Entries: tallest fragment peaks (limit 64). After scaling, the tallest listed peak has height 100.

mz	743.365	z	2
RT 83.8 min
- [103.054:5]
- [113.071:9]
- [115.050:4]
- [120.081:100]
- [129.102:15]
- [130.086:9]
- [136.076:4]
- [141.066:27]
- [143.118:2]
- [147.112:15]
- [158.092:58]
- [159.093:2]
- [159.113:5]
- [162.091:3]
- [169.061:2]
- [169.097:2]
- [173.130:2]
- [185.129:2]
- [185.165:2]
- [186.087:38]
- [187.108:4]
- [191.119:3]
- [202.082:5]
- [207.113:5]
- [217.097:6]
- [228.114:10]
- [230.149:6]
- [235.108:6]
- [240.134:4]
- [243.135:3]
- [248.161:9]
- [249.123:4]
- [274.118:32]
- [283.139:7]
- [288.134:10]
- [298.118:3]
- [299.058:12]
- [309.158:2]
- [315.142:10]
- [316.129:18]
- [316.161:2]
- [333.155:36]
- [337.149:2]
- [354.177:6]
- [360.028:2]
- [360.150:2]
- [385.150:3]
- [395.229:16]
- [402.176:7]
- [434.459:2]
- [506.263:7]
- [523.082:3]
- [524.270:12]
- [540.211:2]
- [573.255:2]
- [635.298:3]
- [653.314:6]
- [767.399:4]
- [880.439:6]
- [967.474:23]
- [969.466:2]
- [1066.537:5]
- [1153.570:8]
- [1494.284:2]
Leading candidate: NAFSVSNLEEFTK (99%)
Formula: C66H100N16O23
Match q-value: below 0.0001
Protein match: 2-oxoglutarate dehydrogenase E1 component (sucA, A0A0B6AC52)
Location: 792-804
Protein's organism: Priestia megaterium
Precursor neutral mass: 1484.715 Da
Interpreted peaks: y1 at 147.11 | y2 at 248.16 | y3 at 395.23 | y4 at 524.27 | y5 at 653.31 | y7 at 880.44 | y8 at 967.47 | y9 at 1066.54 | y10 at 1153.57 | b2 at 186.09 | b3 at 333.16 | y1-18 at 129.10 | y1-17 at 130.09 | y2-18 at 230.15 | y4-18 at 506.26 | y5-18 at 635.30 | b2-17 at 169.06 | b3-18 at 315.14 | b3-17 at 316.13 | b4-18 at 402.18 | a2 at 158.09 | int. SV-28 at 159.11 | int. SV-18 at 169.10 | int. SV at 187.11 | int. SN at 202.08 | int. FS-28 at 207.11 | int. FS-18 at 217.10 | int. FS at 235.11 | int. LE at 243.14 | int. FT at 249.12 | imm F at 120.08 | a2 iso1 at 159.09

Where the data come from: Organism: Priestia megaterium NBRC 15308 = ATCC 14581. Recorded for this sample: strain: NBRC 15308 (ATCC 14581). The proteins underwent trypsin digestion. MS/MS acquired on Q Exactive.